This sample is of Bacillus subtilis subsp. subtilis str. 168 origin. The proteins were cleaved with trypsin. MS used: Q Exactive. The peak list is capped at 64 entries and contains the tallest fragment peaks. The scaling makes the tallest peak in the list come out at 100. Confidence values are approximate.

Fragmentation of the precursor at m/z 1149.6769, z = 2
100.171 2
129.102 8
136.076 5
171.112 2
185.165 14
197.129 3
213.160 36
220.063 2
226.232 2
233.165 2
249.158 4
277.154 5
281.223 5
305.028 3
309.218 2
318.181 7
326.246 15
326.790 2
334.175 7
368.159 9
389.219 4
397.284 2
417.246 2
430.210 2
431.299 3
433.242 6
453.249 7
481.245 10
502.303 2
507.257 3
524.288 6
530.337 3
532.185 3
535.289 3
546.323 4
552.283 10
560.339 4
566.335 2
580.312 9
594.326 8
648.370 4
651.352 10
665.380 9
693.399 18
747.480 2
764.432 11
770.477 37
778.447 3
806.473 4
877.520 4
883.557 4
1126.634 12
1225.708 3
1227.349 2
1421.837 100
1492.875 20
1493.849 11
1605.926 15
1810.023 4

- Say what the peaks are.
  431.299 y4+ | 560.339 y5+ | 770.477 y7+ | 883.557 y8+ | 1126.634 y10+ | 1225.708 y11+ | 1421.837 y13+ | 1492.875 y14+ | 1605.926 y15+ | 1810.023 y17+ | 213.160 b2+ | 326.246 b3+ | 546.323 b5+ | 693.399 b6+ | 806.473 b7+ | 877.520 b8+ | 129.102 y1-H2O+ | 185.165 a2+ | 197.129 int(PV) | 249.158 int(IY-CO) | 277.154 int(IY) | 318.181 int(GFL) | 334.175 int(IYG) | 368.159 int(YGF) | 389.219 int(GFLA) | 433.242 int(VIYG) | 481.245 int(IYGF) | 136.076 immonium Y

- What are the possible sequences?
  LVIYGFLAPVVNELPIEGVKK
Probability: 99%

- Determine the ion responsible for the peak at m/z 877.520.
  The annotation at m/z 877.520 is b8+, which stands for the first 8 residues (LVIYGFLA), charge 1+.

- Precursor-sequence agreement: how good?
  The deviation from the calculated m/z of 1149.6772 is -0.3 ppm.

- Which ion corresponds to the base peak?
  mz=1421.837; ion=y13+; description=the last 13 residues (PVVNELPIEGVKK), charge 1+

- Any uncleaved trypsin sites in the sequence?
  Missed cleavages: 1; C-terminal to K20.